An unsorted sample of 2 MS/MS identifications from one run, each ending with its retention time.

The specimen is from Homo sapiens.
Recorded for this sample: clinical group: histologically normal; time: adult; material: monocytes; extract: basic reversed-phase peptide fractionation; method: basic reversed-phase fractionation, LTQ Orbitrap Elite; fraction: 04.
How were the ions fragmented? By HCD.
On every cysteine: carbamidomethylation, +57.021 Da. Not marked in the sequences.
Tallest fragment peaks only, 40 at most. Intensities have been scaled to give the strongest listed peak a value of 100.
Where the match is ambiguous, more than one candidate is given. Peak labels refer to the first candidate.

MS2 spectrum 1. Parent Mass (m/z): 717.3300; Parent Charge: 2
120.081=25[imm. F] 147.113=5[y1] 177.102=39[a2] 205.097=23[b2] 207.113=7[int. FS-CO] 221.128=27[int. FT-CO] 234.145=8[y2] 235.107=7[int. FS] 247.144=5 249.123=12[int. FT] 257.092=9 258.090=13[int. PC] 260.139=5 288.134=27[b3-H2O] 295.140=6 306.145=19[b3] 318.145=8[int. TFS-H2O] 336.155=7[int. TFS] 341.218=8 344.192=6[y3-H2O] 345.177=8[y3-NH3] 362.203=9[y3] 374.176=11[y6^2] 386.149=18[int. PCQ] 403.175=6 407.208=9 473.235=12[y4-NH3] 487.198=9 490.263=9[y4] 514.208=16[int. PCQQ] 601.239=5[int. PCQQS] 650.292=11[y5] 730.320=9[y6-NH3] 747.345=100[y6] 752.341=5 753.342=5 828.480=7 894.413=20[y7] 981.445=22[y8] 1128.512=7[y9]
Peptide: GFTFSFPCQQSK [0.99]
tR = 53.5 min

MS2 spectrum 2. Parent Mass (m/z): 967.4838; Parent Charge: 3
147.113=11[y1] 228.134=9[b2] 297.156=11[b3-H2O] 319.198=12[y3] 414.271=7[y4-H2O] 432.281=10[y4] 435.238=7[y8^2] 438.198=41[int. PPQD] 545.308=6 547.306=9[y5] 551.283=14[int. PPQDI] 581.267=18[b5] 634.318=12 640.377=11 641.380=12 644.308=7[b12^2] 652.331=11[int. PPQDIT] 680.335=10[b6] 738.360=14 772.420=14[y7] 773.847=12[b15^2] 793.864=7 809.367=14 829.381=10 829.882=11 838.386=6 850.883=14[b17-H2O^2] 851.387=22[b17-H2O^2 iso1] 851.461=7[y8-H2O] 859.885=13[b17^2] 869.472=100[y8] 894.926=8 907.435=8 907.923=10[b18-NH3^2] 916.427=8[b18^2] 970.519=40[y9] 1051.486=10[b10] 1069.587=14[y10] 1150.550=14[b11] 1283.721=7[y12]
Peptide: [Carbamyl]-AISEHVENAGVHSGDATLVTPPQDITAK [0.99]
tR = 45.9 min